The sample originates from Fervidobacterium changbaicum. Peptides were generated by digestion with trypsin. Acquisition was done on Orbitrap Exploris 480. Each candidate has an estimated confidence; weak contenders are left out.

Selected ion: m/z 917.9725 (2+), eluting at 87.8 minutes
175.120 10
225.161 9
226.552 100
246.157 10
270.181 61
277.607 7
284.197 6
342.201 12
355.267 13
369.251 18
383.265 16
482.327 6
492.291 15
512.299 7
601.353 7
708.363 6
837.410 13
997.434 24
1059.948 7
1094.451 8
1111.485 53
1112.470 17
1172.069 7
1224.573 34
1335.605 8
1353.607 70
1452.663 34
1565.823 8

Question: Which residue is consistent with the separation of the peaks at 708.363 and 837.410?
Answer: The residue mass of glutamate (E) is 129.043, which matches the gap of 129.047.

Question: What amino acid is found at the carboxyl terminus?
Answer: Arginine (R).

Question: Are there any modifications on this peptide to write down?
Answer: Yes - carbamidomethylation on C9.

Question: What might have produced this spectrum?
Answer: LGVLVELNC(+57.02)ETDFVAR (0.99)

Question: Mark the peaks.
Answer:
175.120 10 y1
225.161 9 ?
226.552 100 ?
246.157 10 y2
270.181 61 b3
277.607 7 ?
284.197 6 ?
342.201 12 int LVE
355.267 13 a4
369.251 18 int GVLV
383.265 16 b4
482.327 6 b5
492.291 15 y4
512.299 7 ?
601.353 7 ?
708.363 6 y6
837.410 13 y7
997.434 24 y8
1059.948 7 ?
1094.451 8 y9-NH3
1111.485 53 y9
1112.470 17 ?
1172.069 7 ?
1224.573 34 y10
1335.605 8 y11-H2O
1353.607 70 y11
1452.663 34 y12
1565.823 8 ?

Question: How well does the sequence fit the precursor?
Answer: +0.5 ppm, based on a calculated m/z of 917.9720.

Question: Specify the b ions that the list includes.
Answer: b3, b4 and b5.

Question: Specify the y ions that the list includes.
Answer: y1, y2, y4, y6, y7, y8, y9, y10, y11 and y12.

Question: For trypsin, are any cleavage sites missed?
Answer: Zero missed sites.